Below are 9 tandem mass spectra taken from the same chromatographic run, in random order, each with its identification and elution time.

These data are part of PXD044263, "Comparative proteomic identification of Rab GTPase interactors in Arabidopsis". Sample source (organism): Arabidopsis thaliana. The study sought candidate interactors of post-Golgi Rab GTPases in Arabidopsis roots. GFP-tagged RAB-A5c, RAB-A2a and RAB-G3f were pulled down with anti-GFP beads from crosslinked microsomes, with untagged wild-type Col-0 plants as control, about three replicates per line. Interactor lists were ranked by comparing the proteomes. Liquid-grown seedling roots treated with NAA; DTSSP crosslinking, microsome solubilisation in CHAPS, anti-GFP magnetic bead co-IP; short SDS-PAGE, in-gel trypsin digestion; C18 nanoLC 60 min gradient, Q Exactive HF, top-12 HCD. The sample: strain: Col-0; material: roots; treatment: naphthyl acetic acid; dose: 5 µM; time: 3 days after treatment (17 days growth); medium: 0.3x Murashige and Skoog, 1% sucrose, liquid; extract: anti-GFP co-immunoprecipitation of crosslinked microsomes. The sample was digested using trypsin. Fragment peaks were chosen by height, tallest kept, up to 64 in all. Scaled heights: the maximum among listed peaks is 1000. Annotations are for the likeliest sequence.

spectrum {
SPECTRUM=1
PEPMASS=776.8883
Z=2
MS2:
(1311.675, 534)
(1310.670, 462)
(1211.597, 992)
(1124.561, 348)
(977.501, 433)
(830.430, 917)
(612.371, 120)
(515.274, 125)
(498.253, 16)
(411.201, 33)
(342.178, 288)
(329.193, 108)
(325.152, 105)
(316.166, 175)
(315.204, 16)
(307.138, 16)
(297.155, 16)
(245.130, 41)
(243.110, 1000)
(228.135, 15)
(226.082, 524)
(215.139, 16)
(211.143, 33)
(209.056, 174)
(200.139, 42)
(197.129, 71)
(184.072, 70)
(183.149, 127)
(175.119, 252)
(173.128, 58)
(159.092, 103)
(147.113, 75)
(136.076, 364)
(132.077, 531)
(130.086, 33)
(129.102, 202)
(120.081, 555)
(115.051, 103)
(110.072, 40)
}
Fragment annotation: 175.12 y(1) +R; 329.19 y(3) +GP; 515.27 y(4) +W; 830.43 y(7) +PFA; 977.50 y(8) +F; 1124.56 y(9) +F; 1211.60 y(10) +S; 1310.67 y(11) +V; 243.11 b(2) +NQ; 342.18 b(3) +V; 226.08 b(2)-NH3; 325.15 b(3)-NH3; 411.20 b(4)-H2O; 200.14 internal-QV-CO; 228.14 internal-QV; 245.13 internal-FP; 316.17 internal-PFA; 120.08 imm. F; 159.09 imm. W; 1311.68 y(11) isotope
Match: NQVSFFPFAWGPR (confidence 0.99)
tR = 87.4 min

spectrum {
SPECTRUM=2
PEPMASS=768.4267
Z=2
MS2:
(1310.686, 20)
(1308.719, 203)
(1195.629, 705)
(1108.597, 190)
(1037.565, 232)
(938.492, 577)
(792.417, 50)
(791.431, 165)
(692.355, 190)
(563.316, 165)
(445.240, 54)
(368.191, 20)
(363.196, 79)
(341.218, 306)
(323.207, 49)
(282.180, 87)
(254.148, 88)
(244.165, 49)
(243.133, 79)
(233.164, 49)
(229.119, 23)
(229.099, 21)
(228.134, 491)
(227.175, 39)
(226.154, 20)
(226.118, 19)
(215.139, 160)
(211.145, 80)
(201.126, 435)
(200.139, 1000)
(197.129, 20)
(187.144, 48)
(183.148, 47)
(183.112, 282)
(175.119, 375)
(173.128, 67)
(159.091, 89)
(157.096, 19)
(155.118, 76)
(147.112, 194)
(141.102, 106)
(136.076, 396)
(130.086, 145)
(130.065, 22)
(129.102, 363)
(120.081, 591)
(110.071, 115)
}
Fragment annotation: 175.12 y(1) +R; 363.20 y(3) +ST; 563.32 y(5) +TV; 692.36 y(6) +E; 791.43 y(7) +V; 938.49 y(8) +F; 1037.57 y(9) +V; 1108.60 y(10) +A; 1195.63 y(11) +S; 1308.72 y(12) +L; 228.13 b(2) +NL; 341.22 b(3) +L; 445.24 y(4)-NH3; 323.21 b(3)-H2O; 200.14 a(2); 227.18 internal-LL; 229.12 internal-VE; 120.08 imm. F
Match: NLLSAVFVETVSTR (confidence 0.99)
tR = 83.7 min

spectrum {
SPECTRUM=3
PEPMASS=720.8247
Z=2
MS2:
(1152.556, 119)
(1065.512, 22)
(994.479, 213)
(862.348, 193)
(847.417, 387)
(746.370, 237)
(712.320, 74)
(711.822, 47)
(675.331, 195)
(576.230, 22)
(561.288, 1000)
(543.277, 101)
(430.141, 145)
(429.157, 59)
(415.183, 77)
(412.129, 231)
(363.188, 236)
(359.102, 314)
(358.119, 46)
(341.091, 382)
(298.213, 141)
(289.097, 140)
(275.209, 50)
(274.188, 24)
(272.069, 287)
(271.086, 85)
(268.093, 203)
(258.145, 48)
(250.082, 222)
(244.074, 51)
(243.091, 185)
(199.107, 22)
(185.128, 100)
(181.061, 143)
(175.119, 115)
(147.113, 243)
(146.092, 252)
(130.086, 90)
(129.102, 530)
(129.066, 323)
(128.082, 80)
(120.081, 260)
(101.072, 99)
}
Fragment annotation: 147.11 y(1) +K; 363.19 y(3) +SE; 561.29 y(5) +PT; 675.33 y(6) +N; 746.37 y(7) +A; 847.42 y(8) +T; 994.48 y(9) +F; 1065.51 y(10) +A; 1152.56 y(11) +S; 289.10 b(2) +QC[Carbamidomethyl]; 129.10 y(1)-H2O; 130.09 y(1)-NH3; 258.15 y(2)-H2O; 543.28 y(5)-H2O; 271.09 b(2)-H2O; 272.07 b(2)-NH3; 358.12 b(3)-H2O; 359.10 b(3)-NH3; 429.16 b(4)-H2O; 430.14 b(4)-NH3; 576.23 b(5)-H2O; 862.35 b(8)-H2O; 101.07 a(1); 711.82 precursor-H2O^2+; 199.11 internal-PT; 415.18 internal-PTSE; 120.08 imm. F; 712.32 precursor-H2O^2+ isotope
Match: QC[Carbamidomethyl]SAFTANPTSEK (confidence 0.99)
tR = 34.0 min

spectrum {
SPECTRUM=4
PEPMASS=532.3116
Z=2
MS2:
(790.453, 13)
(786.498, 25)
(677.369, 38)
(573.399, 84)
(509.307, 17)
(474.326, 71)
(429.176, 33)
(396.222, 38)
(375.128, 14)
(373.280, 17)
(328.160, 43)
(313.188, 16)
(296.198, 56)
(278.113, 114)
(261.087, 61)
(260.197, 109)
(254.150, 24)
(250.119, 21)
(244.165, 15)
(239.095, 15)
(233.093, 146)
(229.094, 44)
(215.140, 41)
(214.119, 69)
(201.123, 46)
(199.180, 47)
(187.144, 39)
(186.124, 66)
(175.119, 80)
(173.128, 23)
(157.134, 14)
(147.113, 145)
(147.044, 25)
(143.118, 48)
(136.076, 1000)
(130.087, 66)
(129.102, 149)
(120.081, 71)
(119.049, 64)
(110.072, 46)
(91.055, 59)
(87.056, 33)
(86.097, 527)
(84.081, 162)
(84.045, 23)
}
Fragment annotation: 147.11 y(1) +K; 260.20 y(2) +L; 373.28 y(3) +I; 474.33 y(4) +T; 573.40 y(5) +V; 786.50 y(7) +NV; 278.11 b(2) +YN; 129.10 y(1)-H2O; 130.09 y(1)-NH3; 261.09 b(2)-NH3; 375.13 b(3)-NH3; 250.12 a(2); 173.13 internal-VT-CO; 186.12 internal-NV-CO; 187.14 internal-TI-CO; 201.12 internal-VT; 214.12 internal-NV; 215.14 internal-TI; 229.09 internal-NN; 313.19 internal-NVV; 328.16 internal-NNV; 84.08 imm. K-NH3; 86.10 imm. L/I; 87.06 imm. N; 136.08 imm. Y
Match: YNNVVTILK (confidence 0.99)
tR = 52.3 min

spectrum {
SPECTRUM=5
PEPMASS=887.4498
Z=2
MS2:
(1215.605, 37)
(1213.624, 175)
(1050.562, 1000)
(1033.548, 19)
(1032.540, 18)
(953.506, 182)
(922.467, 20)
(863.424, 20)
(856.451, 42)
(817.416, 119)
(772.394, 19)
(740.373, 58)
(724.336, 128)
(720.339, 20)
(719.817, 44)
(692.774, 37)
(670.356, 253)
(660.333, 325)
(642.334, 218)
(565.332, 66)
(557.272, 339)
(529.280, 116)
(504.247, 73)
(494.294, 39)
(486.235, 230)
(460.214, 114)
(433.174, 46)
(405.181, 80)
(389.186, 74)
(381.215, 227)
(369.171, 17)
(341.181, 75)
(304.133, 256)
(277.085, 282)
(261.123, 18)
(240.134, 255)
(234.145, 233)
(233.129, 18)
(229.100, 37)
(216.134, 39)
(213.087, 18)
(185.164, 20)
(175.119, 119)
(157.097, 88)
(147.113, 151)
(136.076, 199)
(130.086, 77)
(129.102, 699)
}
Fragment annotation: 147.11 y(1) +K; 234.15 y(2) +S; 381.22 y(3) +F; 494.29 y(4) +I; 565.33 y(5) +A; 856.45 y(7) +YQ; 953.51 y(8) +P; 1050.56 y(9) +P; 1213.62 y(10) +Y; 157.10 b(2) +GV; 304.13 b(3) +M[Oxidation]; 433.17 b(4) +E; 724.34 b(6) +KY; 130.09 y(1)-NH3; 216.13 y(2)-H2O; 1032.54 y(9)-H2O; 1033.55 y(9)-NH3; 240.13 b(3)-CH4SO; 660.33 b(6)-CH4SO; 129.10 a(2); 405.18 a(4); 233.13 internal-YP-CO; 261.12 internal-YP; 277.09 internal-M[Oxidation]E; 486.24 internal-PPYQ; 504.25 internal-VM[Oxidation]EK; 557.27 internal-PPYQA; 670.36 internal-PPYQAI; 136.08 imm. Y
Match: GVM[Oxidation]EKYPPYQAIFSK (confidence 0.99)
tR = 56.4 min

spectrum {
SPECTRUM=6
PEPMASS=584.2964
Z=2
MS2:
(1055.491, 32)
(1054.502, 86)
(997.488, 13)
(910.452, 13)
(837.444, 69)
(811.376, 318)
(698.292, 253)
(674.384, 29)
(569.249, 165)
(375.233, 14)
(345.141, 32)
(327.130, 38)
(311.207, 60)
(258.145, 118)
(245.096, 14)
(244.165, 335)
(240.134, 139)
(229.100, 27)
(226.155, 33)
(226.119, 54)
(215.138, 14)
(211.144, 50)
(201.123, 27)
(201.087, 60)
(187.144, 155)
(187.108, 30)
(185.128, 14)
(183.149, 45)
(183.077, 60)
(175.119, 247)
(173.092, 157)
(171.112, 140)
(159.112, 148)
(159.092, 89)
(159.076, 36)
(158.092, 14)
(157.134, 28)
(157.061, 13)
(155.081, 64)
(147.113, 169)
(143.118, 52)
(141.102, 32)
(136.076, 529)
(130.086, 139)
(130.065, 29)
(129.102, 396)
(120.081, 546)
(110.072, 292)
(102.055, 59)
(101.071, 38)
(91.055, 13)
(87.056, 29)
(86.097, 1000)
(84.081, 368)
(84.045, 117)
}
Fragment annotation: 175.12 y(1) +R; 569.25 y(4) +SC[Carbamidomethyl]F; 698.29 y(5) +E; 811.38 y(6) +I; 910.45 y(7) +V; 997.49 y(8) +S; 1054.50 y(9) +G; 171.11 b(2) +LG; 258.15 b(3) +S; 158.09 y(1)-NH3; 240.13 b(3)-H2O; 143.12 a(2); 159.11 internal-SV-CO; 187.11 internal-SV; 84.05 imm. E-H2O; 86.10 imm. L/I; 102.06 imm. E; 120.08 imm. F
Match: LGSVIESC[Carbamidomethyl]FR (confidence 0.99)
tR = 51.9 min

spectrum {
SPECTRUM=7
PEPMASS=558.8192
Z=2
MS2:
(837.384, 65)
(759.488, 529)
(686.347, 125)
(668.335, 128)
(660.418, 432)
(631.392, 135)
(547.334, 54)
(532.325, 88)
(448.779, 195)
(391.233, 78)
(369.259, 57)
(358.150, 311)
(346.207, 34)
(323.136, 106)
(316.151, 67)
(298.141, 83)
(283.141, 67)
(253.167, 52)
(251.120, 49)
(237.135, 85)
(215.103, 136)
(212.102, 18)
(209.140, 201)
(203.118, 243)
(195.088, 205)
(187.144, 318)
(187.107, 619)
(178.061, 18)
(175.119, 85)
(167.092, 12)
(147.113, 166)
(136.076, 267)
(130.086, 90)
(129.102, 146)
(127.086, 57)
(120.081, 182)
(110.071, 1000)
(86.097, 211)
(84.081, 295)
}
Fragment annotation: 147.11 y(1) +K; 391.23 y(3) +PF; 547.33 y(4) +R; 660.42 y(5) +L; 759.49 y(6) +V; 448.78 y(7)^2+ +H; 358.15 b(3) +YGH; 129.10 y(1)-H2O; 130.09 y(1)-NH3; 167.09 internal-GH-CO; 195.09 internal-GH; 209.14 internal-HV-CO; 237.14 internal-HV; 369.26 internal-VLR; 84.08 imm. K-NH3; 86.10 imm. L/I; 110.07 imm. H; 120.08 imm. F; 136.08 imm. Y
Match: YGHVLRPFK (confidence 0.99)
tR = 33.1 min

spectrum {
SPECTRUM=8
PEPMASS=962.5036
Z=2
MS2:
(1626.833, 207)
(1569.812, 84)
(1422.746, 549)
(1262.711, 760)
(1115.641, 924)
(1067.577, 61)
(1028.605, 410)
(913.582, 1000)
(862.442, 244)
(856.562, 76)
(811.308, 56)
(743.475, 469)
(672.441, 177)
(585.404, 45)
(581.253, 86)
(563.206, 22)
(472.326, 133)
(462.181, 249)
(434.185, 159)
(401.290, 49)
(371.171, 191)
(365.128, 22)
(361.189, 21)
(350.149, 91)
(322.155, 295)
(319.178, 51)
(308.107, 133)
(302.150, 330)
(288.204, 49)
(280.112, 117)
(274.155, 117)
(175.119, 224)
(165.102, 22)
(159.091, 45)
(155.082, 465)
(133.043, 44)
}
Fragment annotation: 175.12 y(1) +R; 288.20 y(2) +L; 401.29 y(3) +L; 472.33 y(4) +A; 585.40 y(5) +L; 672.44 y(6) +S; 743.48 y(7) +A; 856.56 y(8) +L; 913.58 y(9) +G; 1028.61 y(10) +D; 1115.64 y(11) +S; 1262.71 y(12) +F; 1422.75 y(13) +C[Carbamidomethyl]; 1569.81 y(14) +F; 1626.83 y(15) +G; 862.44 y(16)^2+ +P; 155.08 internal-PG; 280.11 internal-FC[Carbamidomethyl]-CO; 302.15 internal-PGF; 308.11 internal-FC[Carbamidomethyl]; 365.13 internal-GFC[Carbamidomethyl]; 462.18 internal-PGFC[Carbamidomethyl]; 133.04 imm. C(cam)
Match: LSPGFC[Carbamidomethyl]FSDGLASLALLR (confidence 0.99)
tR = 96.3 min

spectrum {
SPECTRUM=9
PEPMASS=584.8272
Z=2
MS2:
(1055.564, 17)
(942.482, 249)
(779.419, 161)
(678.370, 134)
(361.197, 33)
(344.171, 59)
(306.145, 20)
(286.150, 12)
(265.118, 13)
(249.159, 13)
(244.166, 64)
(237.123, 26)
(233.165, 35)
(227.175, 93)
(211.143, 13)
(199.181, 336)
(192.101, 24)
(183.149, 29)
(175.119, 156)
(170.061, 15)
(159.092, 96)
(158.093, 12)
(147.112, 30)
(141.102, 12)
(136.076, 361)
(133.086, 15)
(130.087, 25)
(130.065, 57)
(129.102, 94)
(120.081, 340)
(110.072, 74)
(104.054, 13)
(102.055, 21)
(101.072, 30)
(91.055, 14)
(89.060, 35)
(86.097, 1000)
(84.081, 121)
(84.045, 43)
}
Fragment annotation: 175.12 y(1) +R; 361.20 y(2) +W; 678.37 y(5) +GFL; 779.42 y(6) +T; 942.48 y(7) +Y; 1055.56 y(8) +L; 227.18 b(2) +LL; 158.09 y(1)-NH3; 344.17 y(2)-NH3; 199.18 a(2); 237.12 internal-YT-CO; 265.12 internal-YT; 306.15 internal-TGF; 86.10 imm. L/I; 120.08 imm. F; 136.08 imm. Y; 159.09 imm. W
Match: LLYTGFLWR (confidence 0.99)
tR = 78.8 min